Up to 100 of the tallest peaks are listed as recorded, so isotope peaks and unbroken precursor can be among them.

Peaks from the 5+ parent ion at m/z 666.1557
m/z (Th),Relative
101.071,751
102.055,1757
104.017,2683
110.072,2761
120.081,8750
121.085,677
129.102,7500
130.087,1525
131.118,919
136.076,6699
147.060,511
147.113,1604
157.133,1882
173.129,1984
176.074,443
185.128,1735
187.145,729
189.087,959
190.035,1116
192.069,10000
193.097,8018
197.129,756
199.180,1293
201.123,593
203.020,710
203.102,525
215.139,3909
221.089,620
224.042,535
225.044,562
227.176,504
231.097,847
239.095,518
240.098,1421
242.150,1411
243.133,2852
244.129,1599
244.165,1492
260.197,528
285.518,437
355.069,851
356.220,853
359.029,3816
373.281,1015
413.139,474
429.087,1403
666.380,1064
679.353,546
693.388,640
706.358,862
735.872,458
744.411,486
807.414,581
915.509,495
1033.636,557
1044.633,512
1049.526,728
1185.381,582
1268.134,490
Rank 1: IALEHGVRPVVGTTGFSEADLKELTSLTEEK - weak
Matched peaks: Imm-E at 102.055, Imm-H at 110.072, Imm-F at 120.081, Imm-F iso1 at 121.085, y(1)-H2O at 129.102, y(1)-NH3 at 130.087, y(1) at 147.113, a(2) at 157.133, b(2) at 185.128, y(3)++ at 203.102, y(6) at 706.358, b(15)++ at 744.411, y(7) at 807.414, y(9) at 1049.526

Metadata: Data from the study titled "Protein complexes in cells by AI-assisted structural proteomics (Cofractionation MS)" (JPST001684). organism=Bacillus subtilis subsp. subtilis str. 168. Sample conditions: strain: 168. Protein cleavage by trypsin. Recorded on Q Exactive.